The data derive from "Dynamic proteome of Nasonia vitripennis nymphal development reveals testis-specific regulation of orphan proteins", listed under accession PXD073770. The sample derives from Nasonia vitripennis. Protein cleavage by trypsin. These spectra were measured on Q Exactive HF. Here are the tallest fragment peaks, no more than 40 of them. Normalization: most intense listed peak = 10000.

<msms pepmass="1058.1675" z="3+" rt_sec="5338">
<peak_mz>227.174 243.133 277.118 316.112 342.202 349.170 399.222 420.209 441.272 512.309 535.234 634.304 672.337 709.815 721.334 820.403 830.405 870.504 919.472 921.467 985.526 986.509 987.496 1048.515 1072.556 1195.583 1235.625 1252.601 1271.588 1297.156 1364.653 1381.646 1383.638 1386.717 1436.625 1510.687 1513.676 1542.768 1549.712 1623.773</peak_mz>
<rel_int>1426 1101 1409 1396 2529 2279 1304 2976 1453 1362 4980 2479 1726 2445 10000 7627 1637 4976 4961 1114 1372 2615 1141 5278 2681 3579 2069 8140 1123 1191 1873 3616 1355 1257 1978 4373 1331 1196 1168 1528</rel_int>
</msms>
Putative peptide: ILDVAC[+57.0215]GTGVDSTM[+15.9949]LLEEGFEVVSVDASDK
How sure: 0.99
Could also be: none
Modifications: carbamidomethylation on C6 and oxidation on M14
Chemical formula: C134H218N32O52S2
Theoretical neutral mass: 3171.4839 Da
Precursor mass error: -1.0 ppm
Matched intensity: 75%
Backbone bonds with an ion: 20 of 29
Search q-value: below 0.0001
Neutral mass: 3171.481 Da
Order taken from the database: G7-T8, G9-M14, S28-K30
Ions assigned:
y7	721.334
y12	1252.601
y8	820.403
y10	1048.515
y5	535.234
y9	919.472
y14	1510.687
y13	1381.646
y11	1195.583
y4	420.209
b3	342.202
y6	634.304
y3	349.170
b14	1436.625
b6	672.337
b8	830.405
y15	1623.773
b4	441.272
b2	227.174
internal-FE	277.118
internal-EEG	316.112
b5	512.309
internal-LDVA	399.222
b15	1549.712
b13-H2O	1271.588
internal-LE	243.133